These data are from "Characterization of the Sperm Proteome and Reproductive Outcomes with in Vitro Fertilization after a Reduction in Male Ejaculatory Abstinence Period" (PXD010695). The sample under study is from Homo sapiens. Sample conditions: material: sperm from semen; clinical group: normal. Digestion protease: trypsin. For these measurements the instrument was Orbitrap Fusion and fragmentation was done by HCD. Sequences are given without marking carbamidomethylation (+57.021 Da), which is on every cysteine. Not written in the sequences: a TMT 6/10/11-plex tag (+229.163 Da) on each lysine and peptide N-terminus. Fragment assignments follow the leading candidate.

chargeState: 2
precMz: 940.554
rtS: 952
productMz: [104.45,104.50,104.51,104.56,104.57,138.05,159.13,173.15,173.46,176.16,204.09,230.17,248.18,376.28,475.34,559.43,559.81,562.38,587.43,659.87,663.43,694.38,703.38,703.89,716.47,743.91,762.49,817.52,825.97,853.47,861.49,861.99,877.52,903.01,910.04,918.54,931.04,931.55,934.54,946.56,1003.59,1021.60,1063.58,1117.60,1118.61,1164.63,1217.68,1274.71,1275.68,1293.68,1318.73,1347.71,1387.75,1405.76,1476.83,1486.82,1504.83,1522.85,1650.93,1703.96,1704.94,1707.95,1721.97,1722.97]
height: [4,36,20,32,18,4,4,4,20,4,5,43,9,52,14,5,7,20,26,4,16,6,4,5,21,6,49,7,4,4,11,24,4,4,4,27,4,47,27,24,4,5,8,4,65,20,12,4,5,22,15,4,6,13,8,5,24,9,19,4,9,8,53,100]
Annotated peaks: {"376.28": "y1", "475.34": "y2", "562.38": "y3", "663.43": "y4", "762.49": "y5", "877.52": "y6", "934.54": "y7", "1063.58": "y8", "1164.63": "y9", "1293.68": "y10", "587.43": "b1", "716.47": "b2", "817.52": "b3", "946.56": "b4", "1003.59": "b5", "1118.61": "b6", "559.81": "b6++", "1217.68": "b7", "1318.73": "b8", "659.87": "b8++", "1405.76": "b9", "703.38": "b9++", "1504.83": "b10", "1387.75": "b9-H2O", "694.38": "b9-H2O++", "1486.82": "b10-H2O", "743.91": "b10-H2O++", "559.43": "a1", "1476.83": "a10", "931.55": "p-H2O++", "230.17": "cleaved tag", "703.89": "b9++ isotope"}
Putative peptide: KETEGDVTSVK (almost certain, 99%)
Formula: C73[13C]12H145N16[15N]3O27 | Calculated mass: 1879.0871 Da | Cleavages seen: 10 of 10 | Order not fixed by the main ion series: none